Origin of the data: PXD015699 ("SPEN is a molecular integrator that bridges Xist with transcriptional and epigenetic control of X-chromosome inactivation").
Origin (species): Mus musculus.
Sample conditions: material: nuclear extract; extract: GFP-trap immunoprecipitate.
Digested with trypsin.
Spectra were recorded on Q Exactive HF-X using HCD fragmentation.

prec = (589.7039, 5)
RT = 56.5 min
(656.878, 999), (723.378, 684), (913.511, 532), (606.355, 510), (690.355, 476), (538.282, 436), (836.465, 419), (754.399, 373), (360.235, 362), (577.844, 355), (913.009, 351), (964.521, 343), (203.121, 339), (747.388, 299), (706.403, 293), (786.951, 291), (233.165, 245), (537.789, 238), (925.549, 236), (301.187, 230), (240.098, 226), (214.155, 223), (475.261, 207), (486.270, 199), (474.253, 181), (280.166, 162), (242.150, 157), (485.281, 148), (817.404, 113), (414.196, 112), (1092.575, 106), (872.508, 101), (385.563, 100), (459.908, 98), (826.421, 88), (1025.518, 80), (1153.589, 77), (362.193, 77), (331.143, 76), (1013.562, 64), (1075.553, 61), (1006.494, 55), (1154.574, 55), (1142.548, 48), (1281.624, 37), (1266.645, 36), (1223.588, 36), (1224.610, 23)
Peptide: QLFYKRPDFAQQQAMQQLTFDGKR
Confidence: 90%
Not ruled out: none
PTMs: none
Chemical formula: C132H202N38O37S
Calculated mass: 2943.4814 Da
Precursor error: +0.6 ppm
Matched intensity: 30%
Backbone bonds with an ion: 7 of 23
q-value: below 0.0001
Protein match: pre-mRNA 3' end processing protein WDR33 (Wdr33, Q8K4P0)
Location: 24-47
Neutral mass: 2943.483 Da
Order not fixed by the main ion series: Q1-L2, F3-P7, D8-M15, Q17-L18, T19-F20, G22-R24
Fragment annotation:
214.155  a2
242.150  b2
331.143  internal-QAM
360.235  y3
362.193  y6^2
474.253  y8-NH3^2
475.261  y4
537.789  y9-H2O^2
538.282  y9-NH3^2
723.378  y6
817.404  b13-NH3^2
964.521  y8
1006.494  y17^2
1075.553  y9-NH3
1092.575  y9